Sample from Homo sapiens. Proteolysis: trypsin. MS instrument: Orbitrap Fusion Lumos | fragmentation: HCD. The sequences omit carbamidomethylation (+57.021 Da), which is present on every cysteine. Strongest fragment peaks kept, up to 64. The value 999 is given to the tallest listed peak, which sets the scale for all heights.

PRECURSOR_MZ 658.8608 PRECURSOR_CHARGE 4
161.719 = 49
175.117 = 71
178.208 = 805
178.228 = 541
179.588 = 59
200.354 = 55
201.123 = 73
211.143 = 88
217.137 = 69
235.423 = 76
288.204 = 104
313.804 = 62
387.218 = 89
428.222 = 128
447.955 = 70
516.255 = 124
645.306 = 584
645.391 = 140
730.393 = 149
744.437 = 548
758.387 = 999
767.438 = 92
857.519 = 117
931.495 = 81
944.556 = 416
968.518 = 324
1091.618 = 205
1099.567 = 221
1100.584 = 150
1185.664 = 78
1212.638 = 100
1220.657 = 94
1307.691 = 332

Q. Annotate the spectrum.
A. 175.117 y1 +R; 288.204 y2 +L; 744.437 y5 +VDK(gg); 857.519 y6 +L; 944.556 y7 +S; 1091.618 y8 +F; 1220.657 y9 +E; 1307.691 y10 +S; 767.438 y12^2+ +LL; 387.218 b3 +RVM; 516.255 b4 +E; 645.306 b5 +E; 758.387 b6 +L; 428.222 b7^2+ +P; 968.518 b8 +L; 1099.567 b9 +M; 1212.638 b10 +L; 730.393 a6; 201.123 internal-LS; 211.143 internal-LP

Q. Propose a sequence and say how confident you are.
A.
1) RVMEELPLMLLSEFSLVDK(gg)LR (99%)